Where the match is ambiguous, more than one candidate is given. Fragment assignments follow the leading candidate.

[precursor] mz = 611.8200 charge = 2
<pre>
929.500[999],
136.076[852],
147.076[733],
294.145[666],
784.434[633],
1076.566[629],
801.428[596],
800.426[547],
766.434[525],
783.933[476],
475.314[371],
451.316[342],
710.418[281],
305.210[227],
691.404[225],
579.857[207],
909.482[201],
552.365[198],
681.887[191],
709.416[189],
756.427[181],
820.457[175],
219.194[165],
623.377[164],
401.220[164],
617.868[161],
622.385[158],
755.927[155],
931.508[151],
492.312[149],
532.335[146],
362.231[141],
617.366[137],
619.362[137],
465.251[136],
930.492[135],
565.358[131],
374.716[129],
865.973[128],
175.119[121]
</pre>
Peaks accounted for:
  147.076 y1
  294.145 y2
  532.335 b2
  619.362 b3
  766.434 b4
  929.500 b5
  1076.566 b6
  136.076 immonium Y
  305.210 whole tag
Proposed peptides:
  (itraq8)-QVSFYFQ 95%
Modifications: an iTRAQ 8-plex tag on the N-terminus
Calculated monoisotopic mass: 1221.6337 Da
Explained intensity: 41%
Bonds covered: 5 of 6
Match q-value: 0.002
Measured neutral mass: 1221.625 Da
Order not shown by the fragments: Q1-V2

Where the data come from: Sample organism: Phaeodactylum tricornutum. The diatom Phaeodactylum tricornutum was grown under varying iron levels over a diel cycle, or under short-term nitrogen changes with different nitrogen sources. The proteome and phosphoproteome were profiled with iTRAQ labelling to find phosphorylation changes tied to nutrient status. The sample: material: cells. Digestion was done with trypsin. Recorded on LTQ Orbitrap Velos.